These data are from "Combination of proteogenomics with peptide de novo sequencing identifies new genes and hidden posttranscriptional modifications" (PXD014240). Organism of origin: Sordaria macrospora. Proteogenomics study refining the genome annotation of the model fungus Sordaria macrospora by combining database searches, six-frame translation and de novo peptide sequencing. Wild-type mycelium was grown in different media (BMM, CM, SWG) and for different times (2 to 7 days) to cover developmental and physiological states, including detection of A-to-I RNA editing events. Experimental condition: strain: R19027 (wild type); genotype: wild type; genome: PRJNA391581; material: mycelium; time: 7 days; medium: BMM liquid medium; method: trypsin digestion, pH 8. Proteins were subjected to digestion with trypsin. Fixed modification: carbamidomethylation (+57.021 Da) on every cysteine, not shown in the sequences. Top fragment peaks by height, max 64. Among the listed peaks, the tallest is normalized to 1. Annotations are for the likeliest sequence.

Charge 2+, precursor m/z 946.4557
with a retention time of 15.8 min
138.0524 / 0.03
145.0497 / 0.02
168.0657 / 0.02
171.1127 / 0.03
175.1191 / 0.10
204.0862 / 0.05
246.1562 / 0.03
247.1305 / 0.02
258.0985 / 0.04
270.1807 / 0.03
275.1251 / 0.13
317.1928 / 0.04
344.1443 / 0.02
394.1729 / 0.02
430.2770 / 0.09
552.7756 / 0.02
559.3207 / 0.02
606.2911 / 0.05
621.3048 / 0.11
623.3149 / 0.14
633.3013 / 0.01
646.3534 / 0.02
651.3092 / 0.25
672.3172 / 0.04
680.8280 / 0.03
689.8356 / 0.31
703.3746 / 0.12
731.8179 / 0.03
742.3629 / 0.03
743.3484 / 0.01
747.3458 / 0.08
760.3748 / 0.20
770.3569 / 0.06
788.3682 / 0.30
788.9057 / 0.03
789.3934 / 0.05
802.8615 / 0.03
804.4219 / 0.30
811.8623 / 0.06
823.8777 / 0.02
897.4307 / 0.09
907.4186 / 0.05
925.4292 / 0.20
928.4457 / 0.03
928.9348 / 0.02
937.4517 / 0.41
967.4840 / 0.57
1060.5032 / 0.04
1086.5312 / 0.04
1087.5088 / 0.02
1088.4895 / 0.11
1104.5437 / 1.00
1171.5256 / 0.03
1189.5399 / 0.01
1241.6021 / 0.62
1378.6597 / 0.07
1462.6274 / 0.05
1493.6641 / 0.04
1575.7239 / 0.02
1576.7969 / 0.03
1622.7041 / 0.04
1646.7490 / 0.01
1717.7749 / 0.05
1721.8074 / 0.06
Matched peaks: 171.1127 b2; 175.1191 y1; 246.1562 y2; 247.1305 HH-CO internal; 270.1807 b3; 275.1251 HH internal; 317.1928 y3; 344.1443 VED internal; 430.2770 y4; 552.7756 y10^2; 559.3207 y5; 621.3048 y11^2; 623.3149 a6; 633.3013 b6-H2O; 646.3534 y6; 651.3092 b6; 680.8280 y12-H2O^2; 689.8356 y12^2; 703.3746 y7; 731.8179 b13^2; 747.3458 y13^2; 760.3748 a7; 770.3569 b7-H2O; 788.3682 b7; 802.8615 y14-H2O^2; 804.4219 y8; 811.8623 y14^2; 823.8777 b15^2; 897.4307 a8; 907.4186 b8-H2O; 925.4292 b8; 937.4517 p-H2O^2; 967.4840 y9; 1086.5312 y10-H2O; 1087.5088 y10-NH3; 1088.4895 b9; 1104.5437 y10; 1171.5256 b10-H2O; 1189.5399 b10; 1241.6021 y11; 1378.6597 y12; 1462.6274 b13; 1575.7239 b14; 1646.7490 b15; 1717.7749 b16; 1721.8074 y15
Candidate: GLVEDHHHYTGSELAAR
How sure: 99%
PTMs: none | Chemical formula: C81H122N26O27 | Mass error: -0.2 ppm | Explained intensity: 91% | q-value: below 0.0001 | Protein match: Glutamate synthase [NADH] (SMACR_02431, A0A8S8ZNE8) | Observed mass: 1890.897 Da